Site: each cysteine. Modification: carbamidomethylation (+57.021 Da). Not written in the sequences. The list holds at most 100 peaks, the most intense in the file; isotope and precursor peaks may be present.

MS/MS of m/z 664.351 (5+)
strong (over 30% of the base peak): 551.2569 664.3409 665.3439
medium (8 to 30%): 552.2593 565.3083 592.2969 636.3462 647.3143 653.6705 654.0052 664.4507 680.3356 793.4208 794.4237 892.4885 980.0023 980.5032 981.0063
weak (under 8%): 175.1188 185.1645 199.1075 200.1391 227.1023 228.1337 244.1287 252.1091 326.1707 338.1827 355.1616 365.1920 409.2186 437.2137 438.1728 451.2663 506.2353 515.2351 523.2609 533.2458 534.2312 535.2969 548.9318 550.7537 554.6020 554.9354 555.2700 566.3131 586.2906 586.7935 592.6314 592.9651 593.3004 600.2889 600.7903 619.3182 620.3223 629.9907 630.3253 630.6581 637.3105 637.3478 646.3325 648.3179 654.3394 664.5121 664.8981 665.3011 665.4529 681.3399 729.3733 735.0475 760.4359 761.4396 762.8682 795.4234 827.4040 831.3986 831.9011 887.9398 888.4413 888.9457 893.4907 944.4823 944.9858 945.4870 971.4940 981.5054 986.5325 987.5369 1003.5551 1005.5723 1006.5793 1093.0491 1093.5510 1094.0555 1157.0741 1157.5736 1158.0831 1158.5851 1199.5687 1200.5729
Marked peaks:
y1 175.1188
y2 338.1827
y3 451.2663
y4 565.3083
y5 680.3356
y6 793.4208
y7 892.4885
y8 1005.5723
b7 827.4040
b9 2+ 515.2351
b10 2+ 550.7537
b11 1199.5687
b11 2+ 600.2889
b14 2+ 762.8682
b15 2+ 831.3986
b15 3+ 554.6020
b16 2+ 887.9398
b16 3+ 592.2969
b17 2+ 944.4823
b17 3+ 629.9907
b18 2+ 980.0023
b18 3+ 653.6705
b20 2+ 1093.0491
b21 2+ 1157.0741
b9-H2O 2+ 506.2353
b18-NH3 2+ 971.4940
PE-CO internal 199.1075
NI-CO internal 200.1391
PE internal 227.1023
NI internal 228.1337
DK internal 244.1287
PID internal 326.1707
PEQ internal 355.1616
b15 3+ isotope 554.9354
b15 3+ 2nd isotope 555.2700
y4 isotope 566.3131
b16 3+ isotope 592.6314
b16 3+ 2nd isotope 592.9651
b16 3+ 3rd isotope 593.3004
b11 2+ isotope 600.7903
b17 3+ isotope 630.3253
b17 3+ 2nd isotope 630.6581
b18 3+ isotope 654.0052
b18 3+ 2nd isotope 654.3394
y5 isotope 681.3399
y6 isotope 794.4237
y6 2nd isotope 795.4234
b15 2+ isotope 831.9011
b16 2+ isotope 888.4413
b16 2+ 2nd isotope 888.9457
y7 isotope 893.4907
b17 2+ isotope 944.9858
b17 2+ 2nd isotope 945.4870
b18 2+ isotope 980.5032
b18 2+ 2nd isotope 981.0063
b18 2+ 3rd isotope 981.5054
y8 isotope 1006.5793
b20 2+ isotope 1093.5510
b20 2+ 2nd isotope 1094.0555
b21 2+ isotope 1157.5736
b21 2+ 2nd isotope 1158.0831
b21 2+ 3rd isotope 1158.5851
b11 isotope 1200.5729
Best candidate: DADKLFHSDAVPIDHLIAPEQLVIDNIYR 0.99
Modifications: none | Chemical formula: C150H233N39O46 | Calculated monoisotopic mass: 3316.7092 Da | Matched intensity: 51% | Bonds covered: 18 of 28 | Protein: Trk system potassium uptake protein TrkA (trkA, P0AGJ0) | Residues: 107-135 | Taxon: Escherichia coli | Neutral mass: 3316.719 Da

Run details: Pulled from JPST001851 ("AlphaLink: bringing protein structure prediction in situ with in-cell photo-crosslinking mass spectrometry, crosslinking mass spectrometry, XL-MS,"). Sampled organism(s): Escherichia coli. Experimental condition: run type: fraction series; strain: K12; material: cells; treatment: photo-leucine labelling and in-cell UV crosslinking; dose: 0.75 mM photo-leucine; time: 22 h growth; medium: M9 minimal medium with 0.2% glucose; extract: membrane fraction, crosslinked peptides enriched by SCX and SEC; fraction: SCX20_SEC6. For digestion, trypsin was used. Instrument | Orbitrap Fusion Lumos.